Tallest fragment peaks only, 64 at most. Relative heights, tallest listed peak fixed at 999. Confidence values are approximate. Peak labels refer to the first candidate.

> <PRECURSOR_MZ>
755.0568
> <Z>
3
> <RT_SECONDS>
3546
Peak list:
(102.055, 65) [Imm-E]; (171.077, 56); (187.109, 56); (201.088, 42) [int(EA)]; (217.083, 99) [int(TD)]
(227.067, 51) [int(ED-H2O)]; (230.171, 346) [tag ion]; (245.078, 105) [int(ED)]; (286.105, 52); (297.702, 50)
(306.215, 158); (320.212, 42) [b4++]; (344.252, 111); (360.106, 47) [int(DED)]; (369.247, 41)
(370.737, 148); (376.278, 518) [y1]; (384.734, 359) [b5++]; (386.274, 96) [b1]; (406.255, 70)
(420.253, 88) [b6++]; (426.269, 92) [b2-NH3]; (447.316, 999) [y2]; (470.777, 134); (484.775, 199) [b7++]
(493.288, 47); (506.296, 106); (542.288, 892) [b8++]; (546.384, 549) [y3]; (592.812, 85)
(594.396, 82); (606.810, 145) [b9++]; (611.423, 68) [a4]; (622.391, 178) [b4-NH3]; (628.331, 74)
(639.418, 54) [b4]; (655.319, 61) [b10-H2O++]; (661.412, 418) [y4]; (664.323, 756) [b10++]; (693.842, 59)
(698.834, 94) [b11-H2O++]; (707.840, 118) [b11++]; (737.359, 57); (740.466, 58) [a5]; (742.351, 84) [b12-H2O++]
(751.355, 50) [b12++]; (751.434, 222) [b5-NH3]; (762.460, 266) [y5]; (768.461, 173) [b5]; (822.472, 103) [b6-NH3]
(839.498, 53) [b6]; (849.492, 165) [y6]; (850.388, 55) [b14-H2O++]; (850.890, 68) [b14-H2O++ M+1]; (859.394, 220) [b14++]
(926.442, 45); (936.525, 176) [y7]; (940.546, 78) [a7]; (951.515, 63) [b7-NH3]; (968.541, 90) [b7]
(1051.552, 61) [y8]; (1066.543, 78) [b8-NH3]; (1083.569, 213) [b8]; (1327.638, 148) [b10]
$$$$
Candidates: {"[+229.1629]-RGPVEAEDEDSSTDVAK[+229.1629]": "very high"}
Formula: C88[13C]8H157N23[15N]2O37 | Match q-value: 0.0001

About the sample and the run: Organism: Desulfitobacterium hafniense DCB-2. Sample details: strain: DCB-2; material: cells; extract: OFF-Gel peptide fraction; fraction: 01. The proteins were cleaved with trypsin. The mass spectrometer used was Orbitrap Fusion Lumos, with HCD as the fragmentation method.